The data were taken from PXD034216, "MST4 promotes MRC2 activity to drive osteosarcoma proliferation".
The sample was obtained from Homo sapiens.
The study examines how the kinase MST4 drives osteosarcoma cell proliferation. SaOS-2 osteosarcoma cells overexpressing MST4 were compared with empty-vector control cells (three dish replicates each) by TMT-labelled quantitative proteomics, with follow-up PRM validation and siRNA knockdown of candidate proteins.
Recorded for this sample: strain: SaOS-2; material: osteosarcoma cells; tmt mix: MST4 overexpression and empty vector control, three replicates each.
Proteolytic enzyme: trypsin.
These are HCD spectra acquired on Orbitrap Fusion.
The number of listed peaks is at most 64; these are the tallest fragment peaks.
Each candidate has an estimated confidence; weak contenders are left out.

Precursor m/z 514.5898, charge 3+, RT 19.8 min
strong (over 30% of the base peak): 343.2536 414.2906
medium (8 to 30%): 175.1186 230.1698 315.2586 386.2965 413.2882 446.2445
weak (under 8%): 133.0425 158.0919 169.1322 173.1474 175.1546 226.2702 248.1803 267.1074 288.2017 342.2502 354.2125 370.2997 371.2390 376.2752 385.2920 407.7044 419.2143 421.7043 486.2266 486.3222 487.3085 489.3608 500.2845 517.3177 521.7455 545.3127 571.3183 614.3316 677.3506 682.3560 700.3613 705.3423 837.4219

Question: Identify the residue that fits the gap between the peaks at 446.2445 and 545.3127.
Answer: Gap 99.0682: valine (V), residue mass 99.0684.

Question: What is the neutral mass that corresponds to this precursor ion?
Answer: Evaluating 3 × (m/z − 1.00728) gives 1540.748 Da.

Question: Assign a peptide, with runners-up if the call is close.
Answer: {"[TMT6plex]-TDVC[Carbamidomethyl]HEAEPVR": "99%"}

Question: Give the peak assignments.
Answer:
immonium C(cam)	133.04
y1-NH3	158.09
y1	175.12
cleaved tag	230.17
y3-NH3	354.21
y3	371.24
y7++	419.21
b5++	421.70
b2	446.24
b6++	486.23
y4	500.28
a3	517.32
b7++	521.75
b3	545.31
y5	571.32
a4	677.35
y6-H2O	682.36
y6	700.36
b4	705.34
y7	837.42